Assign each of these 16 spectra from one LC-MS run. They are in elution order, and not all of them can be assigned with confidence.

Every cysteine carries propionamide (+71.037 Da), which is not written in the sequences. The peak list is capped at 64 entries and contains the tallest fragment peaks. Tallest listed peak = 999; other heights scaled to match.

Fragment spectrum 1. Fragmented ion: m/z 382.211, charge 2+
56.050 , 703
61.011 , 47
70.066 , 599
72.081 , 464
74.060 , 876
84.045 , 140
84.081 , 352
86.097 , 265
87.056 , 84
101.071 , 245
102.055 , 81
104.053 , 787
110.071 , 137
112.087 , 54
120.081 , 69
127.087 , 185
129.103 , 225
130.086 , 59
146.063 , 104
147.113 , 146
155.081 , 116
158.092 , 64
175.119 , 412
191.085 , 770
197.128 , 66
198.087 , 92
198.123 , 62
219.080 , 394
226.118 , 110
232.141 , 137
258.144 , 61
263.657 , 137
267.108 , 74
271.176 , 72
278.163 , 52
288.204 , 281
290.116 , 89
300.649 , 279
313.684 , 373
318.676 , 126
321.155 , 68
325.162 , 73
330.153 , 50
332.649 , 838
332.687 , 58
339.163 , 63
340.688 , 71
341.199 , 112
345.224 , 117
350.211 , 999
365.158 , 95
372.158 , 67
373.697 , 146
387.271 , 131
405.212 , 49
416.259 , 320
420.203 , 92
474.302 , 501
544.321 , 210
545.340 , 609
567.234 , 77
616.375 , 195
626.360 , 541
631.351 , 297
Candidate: M(+15.99)AASVIR 0.95
Chemical formula: C31H58N10O10S | Share of listed intensity explained: 43%
Fragment annotation: [(350.21, "precursor-CH4SO^2"), (104.05, "imm M"), (191.09, "a2"), (545.34, "y5"), (474.30, "y4"), (72.08, "imm V"), (175.12, "y1"), (219.08, "b2"), (288.20, "y2"), (86.10, "imm L/I"), (616.38, "y6"), (373.70, "precursor-NH3^2"), (387.27, "y3"), (155.08, "b2-CH4SO"), (226.12, "b3-CH4SO"), (290.12, "b3"), (271.18, "y2-NH3"), (158.09, "y1-NH3"), (258.14, "int. ASV"), (112.09, "imm R-NH3")]
Apparently also in the isolation window: MSQALGR/2 at m/z 381.70, with y2 232.14, y3 345.22, y4 416.26, y5 544.32, y6 631.35

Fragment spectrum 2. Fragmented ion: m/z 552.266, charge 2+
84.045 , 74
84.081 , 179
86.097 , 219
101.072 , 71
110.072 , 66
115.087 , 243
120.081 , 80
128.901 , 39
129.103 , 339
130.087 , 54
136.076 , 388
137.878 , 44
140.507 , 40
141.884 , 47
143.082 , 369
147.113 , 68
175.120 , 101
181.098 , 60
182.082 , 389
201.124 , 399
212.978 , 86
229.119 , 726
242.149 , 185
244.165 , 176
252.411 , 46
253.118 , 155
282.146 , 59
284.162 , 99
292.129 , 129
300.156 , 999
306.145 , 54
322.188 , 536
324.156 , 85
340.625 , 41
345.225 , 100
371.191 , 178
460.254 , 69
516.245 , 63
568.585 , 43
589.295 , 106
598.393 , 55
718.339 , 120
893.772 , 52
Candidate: none found

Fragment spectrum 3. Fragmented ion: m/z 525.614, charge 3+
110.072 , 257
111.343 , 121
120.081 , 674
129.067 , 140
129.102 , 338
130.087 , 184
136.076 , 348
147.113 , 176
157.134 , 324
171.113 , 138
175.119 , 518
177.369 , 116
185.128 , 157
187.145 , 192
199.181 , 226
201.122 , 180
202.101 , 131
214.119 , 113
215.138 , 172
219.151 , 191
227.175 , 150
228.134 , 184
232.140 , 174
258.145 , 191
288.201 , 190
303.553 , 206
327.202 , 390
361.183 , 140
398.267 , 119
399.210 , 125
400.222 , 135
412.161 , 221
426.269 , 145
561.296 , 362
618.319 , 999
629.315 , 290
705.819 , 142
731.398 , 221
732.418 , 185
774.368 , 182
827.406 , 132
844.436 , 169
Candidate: QNKPTGFALGSIEGR 0.90
Chemical formula: C68H111N21O22 | Share of listed intensity explained: 41%
Fragment annotation: [(618.32, "y6"), (120.08, "imm F"), (175.12, "y1"), (327.20, "int. KPT"), (561.30, "y5"), (731.40, "y7"), (258.15, "int. LGS"), (232.14, "y2"), (844.44, "b8"), (361.18, "y3"), (827.41, "b8-NH3")]

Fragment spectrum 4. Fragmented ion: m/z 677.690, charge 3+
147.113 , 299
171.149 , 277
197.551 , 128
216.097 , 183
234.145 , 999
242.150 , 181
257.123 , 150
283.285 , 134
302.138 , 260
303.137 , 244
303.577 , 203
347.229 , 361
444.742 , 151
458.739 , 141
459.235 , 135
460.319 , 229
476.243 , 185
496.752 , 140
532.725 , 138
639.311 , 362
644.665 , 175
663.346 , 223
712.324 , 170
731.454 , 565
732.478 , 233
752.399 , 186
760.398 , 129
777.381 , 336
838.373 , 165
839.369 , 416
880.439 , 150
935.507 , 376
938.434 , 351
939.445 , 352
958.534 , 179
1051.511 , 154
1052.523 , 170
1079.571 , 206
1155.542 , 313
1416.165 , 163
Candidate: DGPRSFLLDLPNFPDLSK 0.70; else other 0.30
Fragment annotation: [(234.15, "y2"), (347.23, "y3"), (147.11, "y1"), (663.35, "b12^2"), (257.12, "b5^2"), (459.24, "y8^2")]

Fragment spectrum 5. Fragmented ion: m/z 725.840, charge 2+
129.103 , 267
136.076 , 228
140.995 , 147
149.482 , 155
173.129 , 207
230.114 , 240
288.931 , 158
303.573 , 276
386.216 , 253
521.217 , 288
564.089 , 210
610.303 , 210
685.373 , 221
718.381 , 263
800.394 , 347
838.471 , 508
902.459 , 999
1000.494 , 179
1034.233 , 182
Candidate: unidentified

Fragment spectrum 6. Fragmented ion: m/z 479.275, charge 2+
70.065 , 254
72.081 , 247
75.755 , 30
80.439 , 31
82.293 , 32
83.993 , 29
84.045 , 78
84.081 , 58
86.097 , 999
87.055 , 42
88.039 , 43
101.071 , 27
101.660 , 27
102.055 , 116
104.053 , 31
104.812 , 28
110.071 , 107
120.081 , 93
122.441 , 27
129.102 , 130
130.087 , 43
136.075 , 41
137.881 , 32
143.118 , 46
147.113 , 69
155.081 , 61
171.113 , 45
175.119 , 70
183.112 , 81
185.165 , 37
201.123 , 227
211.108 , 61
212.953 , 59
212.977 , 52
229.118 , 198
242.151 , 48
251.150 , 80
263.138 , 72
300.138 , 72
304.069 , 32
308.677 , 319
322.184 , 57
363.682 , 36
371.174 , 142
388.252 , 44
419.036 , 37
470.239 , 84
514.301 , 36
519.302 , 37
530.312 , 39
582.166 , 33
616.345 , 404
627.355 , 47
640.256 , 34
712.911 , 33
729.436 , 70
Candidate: EVIPMAAVK 0.80; else other 0.20
Fragment annotation: [(86.10, "imm L/I"), (616.35, "y6"), (308.68, "y6^2"), (70.07, "imm P"), (72.08, "imm V"), (201.12, "a2"), (229.12, "b2"), (371.17, "int. PMAA"), (129.10, "y1-H2O"), (102.06, "a1"), (84.05, "imm E-H2O"), (300.14, "int. PMA"), (729.44, "y7"), (147.11, "y1"), (211.11, "b2-H2O"), (84.08, "imm K-NH3"), (242.15, "int. AAV"), (143.12, "int. AV-CO"), (171.11, "int. AV"), (388.25, "y4"), (130.09, "y1-NH3"), (519.30, "y5"), (104.05, "imm M")]

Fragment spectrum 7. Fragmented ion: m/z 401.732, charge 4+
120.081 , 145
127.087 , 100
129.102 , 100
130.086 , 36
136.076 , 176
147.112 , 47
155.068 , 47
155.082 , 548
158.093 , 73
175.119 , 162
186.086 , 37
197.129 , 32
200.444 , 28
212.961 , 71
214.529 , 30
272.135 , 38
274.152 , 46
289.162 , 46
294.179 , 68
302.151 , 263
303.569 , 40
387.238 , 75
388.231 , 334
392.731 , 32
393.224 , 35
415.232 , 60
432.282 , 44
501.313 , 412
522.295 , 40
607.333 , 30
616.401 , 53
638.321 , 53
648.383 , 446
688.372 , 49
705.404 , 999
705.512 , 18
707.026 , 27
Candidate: unknown

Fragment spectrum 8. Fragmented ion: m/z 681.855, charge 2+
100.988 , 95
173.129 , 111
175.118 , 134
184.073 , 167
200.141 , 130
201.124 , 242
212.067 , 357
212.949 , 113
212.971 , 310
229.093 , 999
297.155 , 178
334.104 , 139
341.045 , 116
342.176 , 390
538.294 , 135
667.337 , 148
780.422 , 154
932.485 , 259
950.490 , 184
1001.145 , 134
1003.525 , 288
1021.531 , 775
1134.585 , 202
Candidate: unidentified

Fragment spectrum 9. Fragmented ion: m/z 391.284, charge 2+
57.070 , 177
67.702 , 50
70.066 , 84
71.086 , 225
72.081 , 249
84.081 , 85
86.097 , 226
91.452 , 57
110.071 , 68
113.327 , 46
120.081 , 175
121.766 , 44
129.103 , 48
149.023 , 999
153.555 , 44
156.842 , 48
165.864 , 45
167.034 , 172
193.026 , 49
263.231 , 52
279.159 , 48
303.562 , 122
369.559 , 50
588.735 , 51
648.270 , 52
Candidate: no peptide assigned

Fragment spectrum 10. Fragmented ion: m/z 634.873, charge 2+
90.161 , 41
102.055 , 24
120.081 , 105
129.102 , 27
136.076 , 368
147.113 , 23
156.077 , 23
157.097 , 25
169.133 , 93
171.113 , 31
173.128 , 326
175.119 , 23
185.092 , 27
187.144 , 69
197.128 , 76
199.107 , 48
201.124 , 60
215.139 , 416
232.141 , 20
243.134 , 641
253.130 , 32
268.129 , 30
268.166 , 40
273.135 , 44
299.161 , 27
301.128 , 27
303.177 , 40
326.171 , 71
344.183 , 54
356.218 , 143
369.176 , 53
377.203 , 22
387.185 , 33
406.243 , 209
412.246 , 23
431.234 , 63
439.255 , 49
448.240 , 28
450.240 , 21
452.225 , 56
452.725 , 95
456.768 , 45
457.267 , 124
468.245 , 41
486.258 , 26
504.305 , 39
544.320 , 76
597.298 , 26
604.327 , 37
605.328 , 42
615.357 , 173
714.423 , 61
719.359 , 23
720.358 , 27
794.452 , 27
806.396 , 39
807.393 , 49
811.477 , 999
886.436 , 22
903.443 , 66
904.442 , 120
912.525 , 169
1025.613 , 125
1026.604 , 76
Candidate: unidentified
Part of the spectrum fits: SIPTSTVFYPSDGVATEK/3 at m/z 633.65, with y1 147.11, b2 201.12, y3 377.20, y4 448.24, b5 486.26, y6 604.33, y7 719.36, y9 903.44

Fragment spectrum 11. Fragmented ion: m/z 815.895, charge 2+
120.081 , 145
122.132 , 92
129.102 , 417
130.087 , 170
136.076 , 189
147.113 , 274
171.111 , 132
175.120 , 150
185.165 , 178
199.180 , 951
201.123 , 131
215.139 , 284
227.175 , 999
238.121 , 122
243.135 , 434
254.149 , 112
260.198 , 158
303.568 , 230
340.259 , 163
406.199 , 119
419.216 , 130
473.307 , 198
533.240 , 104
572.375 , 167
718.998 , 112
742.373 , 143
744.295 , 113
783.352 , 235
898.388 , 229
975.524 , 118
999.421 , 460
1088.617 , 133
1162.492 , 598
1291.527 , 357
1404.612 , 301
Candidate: no peptide assigned

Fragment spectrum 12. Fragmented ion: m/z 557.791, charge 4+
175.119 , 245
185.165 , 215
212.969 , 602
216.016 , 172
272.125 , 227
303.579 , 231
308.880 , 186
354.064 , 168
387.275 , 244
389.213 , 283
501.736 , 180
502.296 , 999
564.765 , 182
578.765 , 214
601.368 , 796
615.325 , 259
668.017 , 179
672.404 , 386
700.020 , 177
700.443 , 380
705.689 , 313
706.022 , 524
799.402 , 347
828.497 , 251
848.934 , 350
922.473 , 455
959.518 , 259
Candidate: unidentified

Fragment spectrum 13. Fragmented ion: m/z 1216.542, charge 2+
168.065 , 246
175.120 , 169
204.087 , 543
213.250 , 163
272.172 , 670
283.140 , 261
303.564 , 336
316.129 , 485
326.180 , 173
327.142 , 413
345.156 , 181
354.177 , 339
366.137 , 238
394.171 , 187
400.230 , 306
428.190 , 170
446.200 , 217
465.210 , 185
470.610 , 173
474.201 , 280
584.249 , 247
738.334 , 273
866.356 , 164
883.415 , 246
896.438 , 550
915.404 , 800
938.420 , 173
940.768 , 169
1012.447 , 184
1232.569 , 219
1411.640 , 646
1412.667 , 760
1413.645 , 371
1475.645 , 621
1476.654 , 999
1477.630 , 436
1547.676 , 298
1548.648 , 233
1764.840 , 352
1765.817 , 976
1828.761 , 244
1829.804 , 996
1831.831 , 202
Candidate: unassigned

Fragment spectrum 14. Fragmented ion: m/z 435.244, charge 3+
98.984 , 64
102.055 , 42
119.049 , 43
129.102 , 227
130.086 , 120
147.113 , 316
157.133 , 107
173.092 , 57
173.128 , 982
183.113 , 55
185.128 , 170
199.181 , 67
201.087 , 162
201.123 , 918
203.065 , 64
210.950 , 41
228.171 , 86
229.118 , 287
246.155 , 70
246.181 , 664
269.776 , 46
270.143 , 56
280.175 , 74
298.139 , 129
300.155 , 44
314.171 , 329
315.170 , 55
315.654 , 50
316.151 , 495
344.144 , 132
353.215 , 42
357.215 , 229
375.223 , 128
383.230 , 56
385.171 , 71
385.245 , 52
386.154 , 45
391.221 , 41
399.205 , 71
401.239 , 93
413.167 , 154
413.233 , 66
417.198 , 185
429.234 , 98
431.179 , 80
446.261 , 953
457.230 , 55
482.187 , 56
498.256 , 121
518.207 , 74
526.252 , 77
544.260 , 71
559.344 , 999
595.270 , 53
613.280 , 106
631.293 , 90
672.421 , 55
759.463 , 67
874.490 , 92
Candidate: not identified
Part of the spectrum fits: SLDLDSIIAEVK/3 at m/z 434.91, with y1 147.11, b2 201.12, y2 246.18, b3 316.15, y3 375.22, b4 429.23, y4 446.26, b5 544.26, y5 559.34, b6 631.29, y7 759.46, y8 874.49

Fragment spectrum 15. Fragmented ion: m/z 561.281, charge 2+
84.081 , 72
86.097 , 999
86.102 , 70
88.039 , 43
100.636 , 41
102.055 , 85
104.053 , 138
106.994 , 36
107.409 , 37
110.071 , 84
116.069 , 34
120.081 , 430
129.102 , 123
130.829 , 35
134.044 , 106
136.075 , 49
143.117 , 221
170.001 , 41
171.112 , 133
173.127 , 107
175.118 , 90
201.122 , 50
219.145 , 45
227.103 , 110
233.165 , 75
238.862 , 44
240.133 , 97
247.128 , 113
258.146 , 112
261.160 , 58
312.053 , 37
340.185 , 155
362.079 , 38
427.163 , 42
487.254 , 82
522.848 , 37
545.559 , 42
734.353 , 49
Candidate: none found

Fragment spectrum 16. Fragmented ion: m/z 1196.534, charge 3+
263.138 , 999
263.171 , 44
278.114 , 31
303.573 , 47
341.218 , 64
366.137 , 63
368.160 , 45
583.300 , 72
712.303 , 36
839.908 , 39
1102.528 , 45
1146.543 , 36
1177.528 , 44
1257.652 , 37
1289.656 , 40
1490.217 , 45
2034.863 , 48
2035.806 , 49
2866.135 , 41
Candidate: no confident match

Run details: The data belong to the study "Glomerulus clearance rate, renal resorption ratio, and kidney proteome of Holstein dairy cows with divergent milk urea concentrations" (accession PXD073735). The sample under study is from Bos taurus. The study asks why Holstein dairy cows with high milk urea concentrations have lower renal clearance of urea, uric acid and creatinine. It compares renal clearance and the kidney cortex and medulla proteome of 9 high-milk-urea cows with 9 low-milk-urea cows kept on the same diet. The peptides result from digestion with trypsin. Analysis was carried out on Q Exactive HF.